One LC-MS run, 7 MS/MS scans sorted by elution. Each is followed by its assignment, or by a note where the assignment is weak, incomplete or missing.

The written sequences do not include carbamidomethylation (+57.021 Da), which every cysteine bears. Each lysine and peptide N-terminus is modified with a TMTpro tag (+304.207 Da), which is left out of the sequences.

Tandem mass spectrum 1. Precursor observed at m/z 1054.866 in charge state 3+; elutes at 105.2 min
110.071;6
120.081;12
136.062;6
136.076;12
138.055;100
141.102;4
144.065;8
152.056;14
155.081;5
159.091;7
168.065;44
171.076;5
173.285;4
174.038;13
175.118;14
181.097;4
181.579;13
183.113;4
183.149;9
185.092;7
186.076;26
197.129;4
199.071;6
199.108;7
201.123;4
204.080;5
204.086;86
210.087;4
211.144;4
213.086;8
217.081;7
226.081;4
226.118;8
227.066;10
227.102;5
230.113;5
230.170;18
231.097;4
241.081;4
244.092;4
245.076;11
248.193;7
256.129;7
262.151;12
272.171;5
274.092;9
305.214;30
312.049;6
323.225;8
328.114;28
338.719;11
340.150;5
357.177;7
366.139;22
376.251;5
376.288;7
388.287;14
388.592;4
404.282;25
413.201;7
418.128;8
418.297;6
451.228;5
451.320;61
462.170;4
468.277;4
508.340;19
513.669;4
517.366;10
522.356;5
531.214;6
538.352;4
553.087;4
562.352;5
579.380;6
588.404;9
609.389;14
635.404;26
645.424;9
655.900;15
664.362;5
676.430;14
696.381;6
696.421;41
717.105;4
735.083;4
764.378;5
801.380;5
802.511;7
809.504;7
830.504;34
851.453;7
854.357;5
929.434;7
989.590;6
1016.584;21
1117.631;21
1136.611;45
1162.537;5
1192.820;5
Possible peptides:
1) VLAGGQWTGS(ph)TENLEVPDDISTGK: 0.65
2) VLAGGQWTGST(ph)ENLEVPDDISTGK: 0.30
Observed mass: 3161.576 Da
What each peak is (first sequence): W immonium at 159.091; cleaved tag at 305.214; int. PDD at 328.114; int. ENL at 357.177; a1 at 376.288; b1 at 404.282; y1 at 451.320; y2 at 508.340; b2 at 517.366; b3 at 588.404; y3 at 609.389; b4 at 645.424; y4 at 696.421; a6 at 802.511; y5 at 809.504; b6 at 830.504; b7 at 1016.584; b8 at 1117.631; y8 at 1136.611

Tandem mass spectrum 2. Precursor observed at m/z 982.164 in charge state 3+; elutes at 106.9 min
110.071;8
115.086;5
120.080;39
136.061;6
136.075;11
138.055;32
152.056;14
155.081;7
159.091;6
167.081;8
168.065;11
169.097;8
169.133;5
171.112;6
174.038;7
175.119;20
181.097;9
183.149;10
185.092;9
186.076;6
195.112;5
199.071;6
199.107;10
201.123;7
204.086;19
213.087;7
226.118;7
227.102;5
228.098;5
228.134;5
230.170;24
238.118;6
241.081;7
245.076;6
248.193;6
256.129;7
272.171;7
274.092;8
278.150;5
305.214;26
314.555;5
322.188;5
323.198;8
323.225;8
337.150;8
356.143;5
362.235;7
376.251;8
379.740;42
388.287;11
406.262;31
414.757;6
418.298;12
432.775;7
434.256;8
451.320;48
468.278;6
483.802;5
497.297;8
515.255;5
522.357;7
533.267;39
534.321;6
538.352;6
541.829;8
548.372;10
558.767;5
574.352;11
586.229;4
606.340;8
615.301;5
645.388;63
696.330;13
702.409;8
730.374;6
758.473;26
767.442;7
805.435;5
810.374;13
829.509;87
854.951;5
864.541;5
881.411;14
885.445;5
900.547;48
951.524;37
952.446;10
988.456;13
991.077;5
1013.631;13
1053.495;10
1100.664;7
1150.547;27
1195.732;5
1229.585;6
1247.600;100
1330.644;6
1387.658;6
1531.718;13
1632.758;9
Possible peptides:
1) TPAALAALSLTGSGT(ph)PPTAANYPSSSR as its M+1 isotope: 0.90
2) TPAALAALSLTGS(ph)GTPPTAANYPSSSR as its M+1 isotope: 0.05
Calculated monoisotopic mass: 2942.4711 Da; Observed mass: 2943.470 Da (M+1 peak)
What each peak is (first sequence): Y immonium at 136.075; int. PS-H2O at 167.081; int. PA at 169.097; int. PT-CO at 171.112; y1 at 175.119; int. PT-H2O at 181.097; int. PS at 185.092; int. PP at 195.112; int. PT at 199.107; int. LS at 201.123; cleaved tag at 305.214; b1 at 406.262; y5-H2O at 515.255; y5 at 533.267; b3 at 574.352; y12-H2O(2+) at 615.301; b4 at 645.388; y6 at 696.330; b5 at 758.473; y7 at 810.374; b6 at 829.509; y8 at 881.411; b7 at 900.547; y9 at 952.446; b8 at 1013.631; y10 at 1053.495; b9 at 1100.664; y11 at 1150.547; b10-H2O at 1195.732; y12-H2O at 1229.585; y12 at 1247.600; y13-H3PO4 at 1330.644; y14-H3PO4 at 1387.658; y16-H3PO4 at 1531.718; y17-H3PO4 at 1632.758

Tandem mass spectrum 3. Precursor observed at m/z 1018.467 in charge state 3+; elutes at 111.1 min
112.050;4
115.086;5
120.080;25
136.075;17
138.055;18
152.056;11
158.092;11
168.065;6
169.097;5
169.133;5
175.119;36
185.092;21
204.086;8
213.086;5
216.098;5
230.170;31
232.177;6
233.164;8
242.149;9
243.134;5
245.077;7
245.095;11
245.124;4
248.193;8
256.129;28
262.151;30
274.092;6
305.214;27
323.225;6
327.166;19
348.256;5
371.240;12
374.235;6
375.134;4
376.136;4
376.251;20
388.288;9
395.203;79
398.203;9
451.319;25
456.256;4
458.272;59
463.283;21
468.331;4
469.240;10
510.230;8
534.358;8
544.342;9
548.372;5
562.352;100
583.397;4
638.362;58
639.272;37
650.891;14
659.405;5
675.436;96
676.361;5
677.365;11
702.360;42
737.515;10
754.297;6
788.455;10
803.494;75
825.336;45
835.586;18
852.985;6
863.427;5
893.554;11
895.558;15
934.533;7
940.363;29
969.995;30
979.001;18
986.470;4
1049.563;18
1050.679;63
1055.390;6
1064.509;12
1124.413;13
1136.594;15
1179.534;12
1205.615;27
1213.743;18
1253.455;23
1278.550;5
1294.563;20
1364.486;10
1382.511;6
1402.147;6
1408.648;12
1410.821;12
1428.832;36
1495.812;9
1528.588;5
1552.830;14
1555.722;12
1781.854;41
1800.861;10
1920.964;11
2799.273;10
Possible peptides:
1) ASVLQMDSSIFLDDDS(ph)N(deam)QPM(ox)PVSR: 0.35
2) ASVLQMDSSIFLDDDS(ph)NQPM(ox)PVSR as its M+1 isotope: 0.20
3) ASVLQMDSSIFLDDDS(ph)NQ(deam)PM(ox)PVSR: 0.20
4) ASVLQMDSS(ph)IFLDDDSNQPM(ox)PVSR as its M+1 isotope: 0.10
Observed mass: 3052.379 Da
What each peak is (first sequence): F immonium at 120.080; y1-NH3 at 158.092; y1 at 175.119; y2-NH3 at 245.124; y2 at 262.151; cleaved tag at 305.214; a1 at 348.256; int. QMD at 375.134; b1 at 376.251; y4 at 458.272; b2 at 463.283; a3 at 534.358; b3-H2O at 544.342; b3 at 562.352; y6-CH4SO at 638.362; b4 at 675.436; y6 at 702.360; b5 at 803.494; b6 at 934.533; b7 at 1049.563; b8 at 1136.594; b9-H2O at 1205.615

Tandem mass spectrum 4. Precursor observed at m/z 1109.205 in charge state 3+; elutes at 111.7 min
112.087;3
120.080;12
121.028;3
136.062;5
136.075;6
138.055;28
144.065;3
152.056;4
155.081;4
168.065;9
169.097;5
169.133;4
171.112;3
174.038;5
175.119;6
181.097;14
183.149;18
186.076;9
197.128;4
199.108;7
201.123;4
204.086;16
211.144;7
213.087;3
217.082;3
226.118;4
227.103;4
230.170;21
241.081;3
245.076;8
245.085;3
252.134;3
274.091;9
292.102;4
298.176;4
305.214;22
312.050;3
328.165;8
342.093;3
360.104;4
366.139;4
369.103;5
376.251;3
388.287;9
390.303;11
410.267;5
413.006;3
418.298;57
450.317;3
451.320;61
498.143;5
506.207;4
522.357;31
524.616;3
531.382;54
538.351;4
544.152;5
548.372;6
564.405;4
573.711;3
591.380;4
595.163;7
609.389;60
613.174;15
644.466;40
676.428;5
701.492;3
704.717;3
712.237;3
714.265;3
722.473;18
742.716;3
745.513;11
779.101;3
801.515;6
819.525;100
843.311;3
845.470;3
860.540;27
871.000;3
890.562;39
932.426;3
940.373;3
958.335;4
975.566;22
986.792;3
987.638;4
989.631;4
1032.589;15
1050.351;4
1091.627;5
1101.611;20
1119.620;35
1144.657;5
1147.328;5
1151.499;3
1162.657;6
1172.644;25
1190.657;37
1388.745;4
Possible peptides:
1) LILTDN(deam)GS(ph)APTFCSDDEDVAPLSAK: 0.90
Calculated monoisotopic mass: 3324.5970 Da; Observed mass: 3324.593 Da
What each peak is: F immonium at 120.080; int. AP at 169.097; int. VA at 171.112; int. PT-H2O at 181.097; int. PL-CO at 183.149; int. PT at 199.108; int. LS at 201.123; int. PL at 211.144; int. TD at 217.082; int. DE at 245.076; int. PLS at 298.176; cleaved tag at 305.214; int. DDE-H2O at 342.093; int. DDE at 360.104; a1 at 390.303; y5(2+) at 410.267; b1 at 418.298; y1 at 451.320; int. PTFC at 506.207; y2 at 522.357; b2 at 531.382; y3-H2O at 591.380; y3 at 609.389; b3 at 644.466; y4 at 722.473; b4 at 745.513; y5-H2O at 801.515; y5 at 819.525; b5 at 860.540; y6 at 890.562; b6 at 975.566; y7 at 989.631; b7 at 1032.589; b8-H3PO4 at 1101.611; b9-H3PO4 at 1172.644

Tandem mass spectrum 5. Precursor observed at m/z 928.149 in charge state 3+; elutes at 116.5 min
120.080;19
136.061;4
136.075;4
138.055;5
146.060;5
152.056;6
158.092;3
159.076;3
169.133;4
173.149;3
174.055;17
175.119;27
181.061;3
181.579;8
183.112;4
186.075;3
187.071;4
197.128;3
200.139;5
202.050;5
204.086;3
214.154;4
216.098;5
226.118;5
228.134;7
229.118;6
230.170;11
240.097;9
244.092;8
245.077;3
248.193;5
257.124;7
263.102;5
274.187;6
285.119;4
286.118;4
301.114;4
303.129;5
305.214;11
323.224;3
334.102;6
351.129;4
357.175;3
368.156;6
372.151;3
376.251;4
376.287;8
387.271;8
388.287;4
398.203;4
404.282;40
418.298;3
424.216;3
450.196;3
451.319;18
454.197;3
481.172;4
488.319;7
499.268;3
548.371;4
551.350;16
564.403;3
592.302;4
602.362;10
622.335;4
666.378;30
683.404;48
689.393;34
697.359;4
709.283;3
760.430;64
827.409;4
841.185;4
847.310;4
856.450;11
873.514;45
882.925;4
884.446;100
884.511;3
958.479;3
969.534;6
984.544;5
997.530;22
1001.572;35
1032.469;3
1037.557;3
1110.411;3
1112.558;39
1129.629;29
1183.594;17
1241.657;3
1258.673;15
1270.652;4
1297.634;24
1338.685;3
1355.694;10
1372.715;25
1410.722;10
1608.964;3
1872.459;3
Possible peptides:
1) VFDW(diox)IDANLNEQQIASNTLVR: 0.90
Calculated monoisotopic mass: 2781.4258 Da; Observed mass: 2781.425 Da
What each peak is: F immonium at 120.080; y1-NH3 at 158.092; int. AS at 159.076; y1 at 175.119; int. DA at 187.071; int. NL-CO at 200.139; int. NT at 216.098; int. NL at 228.134; int. ID at 229.118; int. NE at 244.092; int. QQ at 257.124; int. FD at 263.102; y2 at 274.187; int. SNT-H2O at 285.119; int. DAN at 301.114; int. SNT at 303.129; cleaved tag at 305.214; int. DW(diox) at 334.102; int. LNE at 357.175; int. NEQ at 372.151; a1 at 376.287; y3 at 387.271; b1 at 404.282; int. FDW(diox) at 481.172; y4 at 488.319; b2 at 551.350; y5 at 602.362; b3 at 666.378; y6 at 689.393; y7 at 760.430; a4 at 856.450; y8 at 873.514; b4 at 884.446; a5 at 969.534; y9-NH3 at 984.544; b5 at 997.530; y9 at 1001.572; b6 at 1112.558; y10 at 1129.629; b7 at 1183.594; y11-NH3 at 1241.657; y11 at 1258.673; b8 at 1297.634; y12-NH3 at 1355.694; y12 at 1372.715; b9 at 1410.722

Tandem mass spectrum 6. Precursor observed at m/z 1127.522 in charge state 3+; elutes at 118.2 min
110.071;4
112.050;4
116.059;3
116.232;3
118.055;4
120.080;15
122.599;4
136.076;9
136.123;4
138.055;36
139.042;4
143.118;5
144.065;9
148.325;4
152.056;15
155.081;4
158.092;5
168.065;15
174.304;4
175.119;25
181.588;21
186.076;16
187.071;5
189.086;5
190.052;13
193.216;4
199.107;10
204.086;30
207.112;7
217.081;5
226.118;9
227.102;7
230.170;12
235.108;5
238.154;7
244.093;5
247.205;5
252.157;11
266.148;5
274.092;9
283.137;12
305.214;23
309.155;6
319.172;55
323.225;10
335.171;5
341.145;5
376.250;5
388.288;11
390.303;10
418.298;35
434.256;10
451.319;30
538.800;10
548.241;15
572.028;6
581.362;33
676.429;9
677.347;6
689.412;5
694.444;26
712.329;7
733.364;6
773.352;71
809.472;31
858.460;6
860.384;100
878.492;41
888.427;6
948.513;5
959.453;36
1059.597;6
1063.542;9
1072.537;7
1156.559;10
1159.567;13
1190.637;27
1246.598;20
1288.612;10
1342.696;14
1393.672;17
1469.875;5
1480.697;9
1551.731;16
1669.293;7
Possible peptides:
1) IYIDS(ph)PTNTS(ph)ISAASFSSLVSPQGGDGSR as its M+2 isotope: 0.55
2) IYIDS(ph)PTNTSIS(ph)AASFSSLVSPQGGDGSR as its M+2 isotope: 0.30
3) IYIDS(ph)PTNT(ph)SISAASFSSLVSPQGGDGSR as its M+2 isotope: 0.15
Observed mass: 3379.544 Da (M+2 peak)
What each peak is (first sequence): F immonium at 120.080; Y immonium at 136.076; y1-NH3 at 158.092; y1 at 175.119; int. PT at 199.107; int. SF-CO at 207.112; int. PQ at 226.118; int. SF at 235.108; int. PQG at 283.137; cleaved tag at 305.214; y3 at 319.172; a1 at 390.303; b1 at 418.298; y6 at 548.241; b2 at 581.362; b3-H2O at 676.429; b3 at 694.444; y8 at 773.352; b4 at 809.472; y9 at 860.384; b5-H3PO4 at 878.492; y10 at 959.453; y11 at 1072.537; b7-H2O at 1156.559; y12 at 1159.567; b8-H3PO4 at 1190.637; y13 at 1246.598; b8 at 1288.612; y14 at 1393.672; y15 at 1480.697; y16 at 1551.731

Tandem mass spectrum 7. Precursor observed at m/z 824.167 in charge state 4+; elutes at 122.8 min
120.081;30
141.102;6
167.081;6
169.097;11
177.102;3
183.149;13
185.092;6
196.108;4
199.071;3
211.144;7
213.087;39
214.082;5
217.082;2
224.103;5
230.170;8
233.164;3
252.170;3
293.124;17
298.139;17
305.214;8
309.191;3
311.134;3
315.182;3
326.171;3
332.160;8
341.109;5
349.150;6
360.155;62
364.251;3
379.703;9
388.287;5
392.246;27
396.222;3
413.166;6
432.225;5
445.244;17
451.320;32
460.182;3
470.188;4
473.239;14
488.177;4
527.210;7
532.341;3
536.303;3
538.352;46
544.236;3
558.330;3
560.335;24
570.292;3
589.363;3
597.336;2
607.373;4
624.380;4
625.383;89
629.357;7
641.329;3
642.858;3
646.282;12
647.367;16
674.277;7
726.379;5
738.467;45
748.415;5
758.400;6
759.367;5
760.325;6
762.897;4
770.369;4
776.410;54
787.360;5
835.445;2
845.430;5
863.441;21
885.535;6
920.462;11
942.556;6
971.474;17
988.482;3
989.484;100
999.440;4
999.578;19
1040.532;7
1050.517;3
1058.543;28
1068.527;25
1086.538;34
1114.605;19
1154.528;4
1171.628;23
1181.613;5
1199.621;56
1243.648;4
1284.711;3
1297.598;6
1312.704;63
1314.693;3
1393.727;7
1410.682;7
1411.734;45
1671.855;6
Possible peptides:
1) SPASESGS(ph)PLLPDFLPAEN(deam)GGFLSSK: 0.90
Calculated monoisotopic mass: 3292.6402 Da; Observed mass: 3292.639 Da
What each peak is: F immonium at 120.081; int. PA-CO at 141.102; int. PA at 169.097; int. PL-CO at 183.149; int. PD-CO at 185.092; int. SE-H2O at 199.071; int. PL at 211.144; int. PD at 213.087; int. SE at 217.082; int. PAE at 298.139; cleaved tag at 305.214; int. LPD at 326.171; int. PDF at 360.155; a1 at 364.251; b1 at 392.246; int. PAEN(deam) at 413.166; y1 at 451.320; int. PAEN(deam)G at 470.188; int. LPDF at 473.239; int. PAEN(deam)GG at 527.210; a3 at 532.341; int. PLLPD at 536.303; y2 at 538.352; b3 at 560.335; int. PDFLP at 570.292; y3-H2O at 607.373; y3 at 625.383; b4-H2O at 629.357; int. PDFLPA at 641.329; b4 at 647.367; y4 at 738.467; a5 at 748.415; b5-H2O at 758.400; b5 at 776.410; a6 at 835.445; b6-H2O at 845.430; b6 at 863.441; y5 at 885.535; b7 at 920.462; y6 at 942.556; b8-H3PO4 at 989.484; y7 at 999.578; b9-H3PO4 at 1086.538; y8 at 1114.605; b10-H3PO4 at 1199.621; y9 at 1243.648; b10 at 1297.598; b11-H3PO4 at 1312.704; y10 at 1314.693; y11-H2O at 1393.727; b11 at 1410.682; y11 at 1411.734; b14-H3PO4 at 1671.855

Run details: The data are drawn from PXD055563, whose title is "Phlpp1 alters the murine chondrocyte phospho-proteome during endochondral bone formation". The analysed material came from Mus musculus. Sample details: material: chondrocytes; extract: phosphopeptide enriched (Fe-NTA); fraction: 10. Proteins were subjected to digestion with trypsin. Instrument | Orbitrap Fusion Lumos.